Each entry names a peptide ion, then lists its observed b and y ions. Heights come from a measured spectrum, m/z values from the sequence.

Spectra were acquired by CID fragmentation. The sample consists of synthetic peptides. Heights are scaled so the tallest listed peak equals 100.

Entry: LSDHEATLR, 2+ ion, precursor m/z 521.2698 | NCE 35
[175.119,23.8] [y1]
[201.123,5.0] [b2]
[227.108,2.5] [b4^2+]
[230.648,2.5] [y4^2+]
[288.203,6.2] [y2]
[291.630,2.5] [b5^2+]
[316.150,2.5] [b3]
[327.148,2.5] [b6^2+]
[363.698,96.2] [y6^2+]
[377.672,6.2] [b7^2+]
[389.251,15.0] [y3]
[421.212,60.0] [y7^2+]
[434.214,8.8] [b8^2+]
[453.209,22.5] [b4]
[460.288,65.0] [y4]
[464.728,100.0] [y8^2+]
[582.252,41.3] [b5]
[589.330,88.8] [y5]
[653.289,16.2] [b6]
[726.389,23.8] [y6]
[754.337,7.5] [b7]
[841.416,18.8] [y7]
[867.421,7.5] [b8]
[928.448,11.2] [y8]